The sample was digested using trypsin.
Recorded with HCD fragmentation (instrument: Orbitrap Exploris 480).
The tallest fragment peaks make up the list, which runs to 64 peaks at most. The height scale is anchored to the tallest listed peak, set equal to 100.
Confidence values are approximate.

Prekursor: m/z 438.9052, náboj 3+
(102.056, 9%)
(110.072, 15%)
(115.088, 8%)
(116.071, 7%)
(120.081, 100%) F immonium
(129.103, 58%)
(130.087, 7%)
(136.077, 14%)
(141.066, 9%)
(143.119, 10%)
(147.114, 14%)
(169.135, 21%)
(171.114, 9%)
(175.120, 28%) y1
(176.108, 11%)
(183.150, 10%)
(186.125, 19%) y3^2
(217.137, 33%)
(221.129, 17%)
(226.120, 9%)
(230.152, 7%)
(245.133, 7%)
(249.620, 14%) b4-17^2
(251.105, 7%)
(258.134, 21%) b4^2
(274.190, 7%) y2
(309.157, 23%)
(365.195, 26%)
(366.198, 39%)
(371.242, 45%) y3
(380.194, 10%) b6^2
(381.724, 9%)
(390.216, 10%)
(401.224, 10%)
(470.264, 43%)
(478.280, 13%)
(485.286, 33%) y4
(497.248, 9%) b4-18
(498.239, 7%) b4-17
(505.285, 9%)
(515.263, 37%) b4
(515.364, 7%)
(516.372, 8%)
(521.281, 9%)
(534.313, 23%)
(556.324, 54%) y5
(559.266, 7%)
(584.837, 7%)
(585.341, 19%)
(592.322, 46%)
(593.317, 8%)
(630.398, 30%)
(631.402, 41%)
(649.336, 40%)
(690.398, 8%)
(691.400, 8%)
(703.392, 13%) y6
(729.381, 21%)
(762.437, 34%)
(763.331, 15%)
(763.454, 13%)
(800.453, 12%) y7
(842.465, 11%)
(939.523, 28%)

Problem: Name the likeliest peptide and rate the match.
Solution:
1. KRDDPFANPVR, probability 99%

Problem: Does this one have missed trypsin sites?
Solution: The missed-cleavage count is 2, with no cut after K1 and R2.